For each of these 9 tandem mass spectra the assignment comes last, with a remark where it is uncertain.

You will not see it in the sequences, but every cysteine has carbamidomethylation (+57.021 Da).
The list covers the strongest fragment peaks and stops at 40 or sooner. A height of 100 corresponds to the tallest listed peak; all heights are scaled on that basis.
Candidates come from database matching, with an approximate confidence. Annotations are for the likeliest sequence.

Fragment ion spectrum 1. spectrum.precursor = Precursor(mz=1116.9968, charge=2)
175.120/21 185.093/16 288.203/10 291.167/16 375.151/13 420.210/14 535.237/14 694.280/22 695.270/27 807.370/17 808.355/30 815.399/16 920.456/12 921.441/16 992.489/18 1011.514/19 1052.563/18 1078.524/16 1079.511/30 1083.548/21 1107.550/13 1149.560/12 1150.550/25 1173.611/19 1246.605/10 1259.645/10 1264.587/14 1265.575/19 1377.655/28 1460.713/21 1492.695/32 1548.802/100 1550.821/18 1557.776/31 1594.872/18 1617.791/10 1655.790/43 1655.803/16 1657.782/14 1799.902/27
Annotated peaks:
1079.511 → y_10+
808.355 → y_7+
695.270 → y_6+
1150.550 → y_11+
1265.575 → y_12+
992.489 → y_9+
921.441 → y_8+
185.093 → b_2-H2O+
291.167 → y_3+
420.210 → y_4+
535.237 → y_5+
375.151 → int TGTD
Suggested sequence: TTTGTDYDLDASALLCN[Deamidated]ESGK
P(correct): 80%
Close rivals: TTTGTDYDLDASALLCNESGK selected as M+1 (prob. 15%)
Deamidation and a 13C precursor both add about 1 Da.
Species: Streptomyces rimosus

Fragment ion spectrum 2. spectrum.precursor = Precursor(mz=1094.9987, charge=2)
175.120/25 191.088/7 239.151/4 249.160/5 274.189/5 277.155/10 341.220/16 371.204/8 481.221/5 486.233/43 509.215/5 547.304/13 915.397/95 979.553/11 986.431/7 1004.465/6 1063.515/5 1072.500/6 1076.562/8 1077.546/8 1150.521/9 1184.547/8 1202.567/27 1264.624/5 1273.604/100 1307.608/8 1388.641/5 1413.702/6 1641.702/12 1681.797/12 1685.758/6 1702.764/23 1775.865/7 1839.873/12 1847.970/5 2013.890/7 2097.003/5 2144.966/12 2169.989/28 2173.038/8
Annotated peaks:
1273.604 → y_11+
915.397 → b_7+
486.233 → b_4+
1202.567 → y_10+
175.120 → y_1+
1702.764 → y_14+
547.304 → y_4+
1641.702 → b_14+
1184.547 → b_10+
371.204 → b_3+
2013.890 → b_17+
986.431 → b_8+
1004.465 → y_8+
1685.758 → y_14-NH3+
1388.641 → y_12+
274.189 → y_2+
239.151 → b_2-NH3+
Suggested sequence: VRDDQWDAPTPCAEWSVR selected as M+1
P(correct): 99%
Close rivals: nothing close
Modified residues: only the fixed ones
Species: Streptomyces rimosus
Order not shown by the fragments: V1-D3, Q5-W6, P9-T10, P11-E14, W15-S16

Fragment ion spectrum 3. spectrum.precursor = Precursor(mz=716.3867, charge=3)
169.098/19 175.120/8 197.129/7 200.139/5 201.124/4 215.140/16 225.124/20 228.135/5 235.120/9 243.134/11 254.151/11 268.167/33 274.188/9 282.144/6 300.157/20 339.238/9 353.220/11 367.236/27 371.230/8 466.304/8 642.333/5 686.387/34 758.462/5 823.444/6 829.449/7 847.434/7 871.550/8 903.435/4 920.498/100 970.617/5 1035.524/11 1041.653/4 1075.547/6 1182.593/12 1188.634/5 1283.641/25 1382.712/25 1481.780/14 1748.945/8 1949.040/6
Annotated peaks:
920.498 → y_8+
686.387 → y_6+
268.167 → int VPA
367.236 → int LGVP
1382.712 → y_12+
1283.641 → y_11+
300.157 → b_3+
225.124 → b_2-H2O+
169.098 → int PA
215.140 → a_2+
1481.780 → y_13+
1182.593 → y_10+
243.134 → b_2+
1035.524 → y_9+
254.151 → int GVP
235.120 → int PH
274.188 → y_2+
175.120 → y_1+
1748.945 → y_16+
466.304 → int PAVVV
197.129 → int VP
282.144 → b_3-H2O+
823.444 → y_7+
201.124 → int VT
Suggested sequence: ELGVPAVVVTFDPHPSEVVR
P(correct): 99%
Close rivals: nothing close
Modified residues: none
Species: Streptomyces rimosus
Order not shown by the fragments: E1-L2, P5-V7, P15-V18

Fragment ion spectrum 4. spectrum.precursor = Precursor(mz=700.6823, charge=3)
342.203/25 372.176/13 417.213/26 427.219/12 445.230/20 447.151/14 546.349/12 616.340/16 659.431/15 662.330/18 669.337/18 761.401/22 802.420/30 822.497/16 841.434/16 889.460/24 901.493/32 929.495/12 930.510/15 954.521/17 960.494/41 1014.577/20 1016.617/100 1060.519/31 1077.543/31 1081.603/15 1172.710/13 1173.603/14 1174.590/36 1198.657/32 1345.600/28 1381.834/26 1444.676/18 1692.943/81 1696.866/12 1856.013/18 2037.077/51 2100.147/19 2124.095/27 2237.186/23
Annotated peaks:
1345.600 → y_11+
1444.676 → y_12+
669.337 → y_5+
929.495 → y_7+
Suggested sequence: AVIEELVDDGEFLEVHER selected as M+1
P(correct): 60%
Close rivals: nothing close

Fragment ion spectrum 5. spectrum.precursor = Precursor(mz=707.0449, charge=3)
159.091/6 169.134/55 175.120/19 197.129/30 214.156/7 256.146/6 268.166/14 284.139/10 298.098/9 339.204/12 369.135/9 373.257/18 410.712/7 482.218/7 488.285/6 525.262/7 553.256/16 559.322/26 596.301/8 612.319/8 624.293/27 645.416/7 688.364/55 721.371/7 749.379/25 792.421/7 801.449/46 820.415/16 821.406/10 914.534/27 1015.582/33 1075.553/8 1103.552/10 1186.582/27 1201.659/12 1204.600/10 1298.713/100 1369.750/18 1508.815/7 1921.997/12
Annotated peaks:
1298.713 → y_11+
169.134 → a_2+
688.364 → y_6+
801.449 → y_7+
1015.582 → y_9+
197.129 → b_2+
914.534 → y_8+
1186.582 → b_11-H2O+
559.322 → y_5+
749.379 → b_7+
175.120 → y_1+
1369.750 → y_12+
373.257 → y_3+
820.415 → b_8+
268.166 → b_3+
1921.997 → y_17+
1201.659 → y_10+
339.204 → b_4+
1204.600 → b_11+
284.139 → int PW
1103.552 → b_10+
369.135 → int CHA
298.098 → int CH
1075.553 → a_10+
612.319 → b_6+
410.712 → b_8++
792.421 → a_8+
482.218 → int AICH
159.091 → immonium W
488.285 → y_4+
256.146 → int PW-CO
Suggested sequence: PVAAICHAPWTLIEADVVR selected as M+1
P(correct): 90%
Close rivals: nothing close
Modified residues: only the fixed ones
Order not shown by the fragments: P1-V2, I5-C6

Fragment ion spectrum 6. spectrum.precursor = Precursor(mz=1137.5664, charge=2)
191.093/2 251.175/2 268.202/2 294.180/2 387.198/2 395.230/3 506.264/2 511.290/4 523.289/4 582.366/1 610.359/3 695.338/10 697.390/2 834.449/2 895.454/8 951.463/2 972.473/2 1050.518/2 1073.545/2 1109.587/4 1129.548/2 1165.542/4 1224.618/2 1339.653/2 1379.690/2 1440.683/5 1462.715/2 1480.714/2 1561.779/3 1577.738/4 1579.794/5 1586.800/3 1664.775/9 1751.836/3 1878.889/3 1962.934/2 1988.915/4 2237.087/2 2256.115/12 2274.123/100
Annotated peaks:
2274.123 → prec+
695.338 → y_6+
1664.775 → y_15+
895.454 → y_8+
1579.794 → b_14+
1440.683 → y_13+
1165.542 → b_10+
1109.587 → y_10+
1577.738 → y_14+
523.289 → y_4+
511.290 → b_4+
1988.915 → y_18-H2O+
1878.889 → y_17+
610.359 → b_5+
1751.836 → b_16+
395.230 → y_3+
1561.779 → b_14-H2O+
1050.518 → b_9+
834.449 → b_7+
506.264 → y_4-NH3+
294.180 → y_2+
1339.653 → y_12+
268.202 → b_2+
1379.690 → b_12+
1224.618 → y_11+
1480.714 → b_13+
1962.934 → b_18-H2O+
1462.715 → b_13-H2O+
697.390 → b_6+
251.175 → b_2-NH3+
582.366 → a_5+
Suggested sequence: [Delta:H(2)C(2)]-LKQDVSHTDDTITVGDQTFK
P(correct): 80%
Close rivals: nothing close

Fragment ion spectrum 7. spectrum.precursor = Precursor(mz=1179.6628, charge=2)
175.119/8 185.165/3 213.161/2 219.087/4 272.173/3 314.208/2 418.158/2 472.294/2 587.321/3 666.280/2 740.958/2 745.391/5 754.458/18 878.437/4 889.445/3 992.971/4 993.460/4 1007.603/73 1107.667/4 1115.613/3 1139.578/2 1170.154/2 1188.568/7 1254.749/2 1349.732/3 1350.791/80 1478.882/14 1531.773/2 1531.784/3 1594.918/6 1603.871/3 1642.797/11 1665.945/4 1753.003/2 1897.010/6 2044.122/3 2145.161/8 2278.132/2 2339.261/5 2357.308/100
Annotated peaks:
1350.791 → y_13+
1007.603 → y_10+
754.458 → y_7+
1478.882 → y_14+
175.119 → y_1+
745.391 → b_8-H2O+
185.165 → a_2+
587.321 → b_6-H2O+
472.294 → int KPFV
314.208 → b_3+
1170.154 → prec-NH3++
213.161 → b_2+
Suggested sequence: LVTFGSSADKPFVPGVPVGQVVR selected as M+2
P(correct): 90%
Close rivals: nothing close
Modified residues: none
Species: Streptomyces rimosus
Order not shown by the fragments: L1-V2, F4-D9, P11-V13, P14-V16, P17-V22

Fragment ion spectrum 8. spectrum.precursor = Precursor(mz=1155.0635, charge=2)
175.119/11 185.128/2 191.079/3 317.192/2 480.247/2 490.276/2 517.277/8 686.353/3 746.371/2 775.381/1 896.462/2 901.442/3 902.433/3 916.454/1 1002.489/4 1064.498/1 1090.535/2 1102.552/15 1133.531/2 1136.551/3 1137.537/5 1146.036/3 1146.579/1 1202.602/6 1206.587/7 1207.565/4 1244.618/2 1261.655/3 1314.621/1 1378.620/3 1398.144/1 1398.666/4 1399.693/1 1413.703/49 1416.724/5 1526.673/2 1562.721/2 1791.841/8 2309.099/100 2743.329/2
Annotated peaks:
1102.552 → b_10+
175.119 → y_1+
517.277 → y_5+
1791.841 → b_17+
1206.587 → y_12+
1146.036 → prec-NH3++
1378.620 → y_14+
317.192 → y_3+
1244.618 → b_12+
1562.721 → y_16+
746.371 → b_6+
1064.498 → y_10+
Suggested sequence: IREFAEAIGDAAPAYTDAEAAR selected as M+1
P(correct): 90%
Close rivals: nothing close
Modified residues: none
Species: Streptomyces rimosus
Order not shown by the fragments: I1-E6, A7-I8, G9-D10, P13-D17, A18-E19

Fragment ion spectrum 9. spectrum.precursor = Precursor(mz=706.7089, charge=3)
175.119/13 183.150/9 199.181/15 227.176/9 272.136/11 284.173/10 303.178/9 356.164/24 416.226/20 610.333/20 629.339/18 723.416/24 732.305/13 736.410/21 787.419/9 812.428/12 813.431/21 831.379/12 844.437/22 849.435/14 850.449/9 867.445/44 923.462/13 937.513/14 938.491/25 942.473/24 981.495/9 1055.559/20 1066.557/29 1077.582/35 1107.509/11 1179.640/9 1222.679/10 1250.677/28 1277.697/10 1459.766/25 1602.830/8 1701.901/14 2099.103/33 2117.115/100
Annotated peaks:
2117.115 → prec+
867.445 → y_8+
1066.557 → b_10+
1250.677 → b_12+
938.491 → y_9+
723.416 → b_7+
610.333 → b_6+
416.226 → y_4+
629.339 → y_6+
849.435 → y_8-H2O+
1701.901 → b_16+
937.513 → b_9+
175.119 → y_1+
272.136 → b_2+
1222.679 → a_12+
1179.640 → b_11+
1602.830 → b_15+
Suggested sequence: RDPAVALVDELAHTNVPGSR selected as M+1
P(correct): 99%
Close rivals: nothing close
Modified residues: none
Species: Streptomyces rimosus
Order not shown by the fragments: R1-D2, P3-A6, V8-D9, H13-T14, P17-S19

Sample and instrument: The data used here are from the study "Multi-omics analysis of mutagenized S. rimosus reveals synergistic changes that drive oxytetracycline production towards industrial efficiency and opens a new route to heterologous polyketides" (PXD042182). Sampled organism(s): Streptomyces rimosus subsp. rimosus. The protease here was trypsin. The instrument was Q Exactive HF. Charge deconvolution was applied to those fragments whose charge was readable.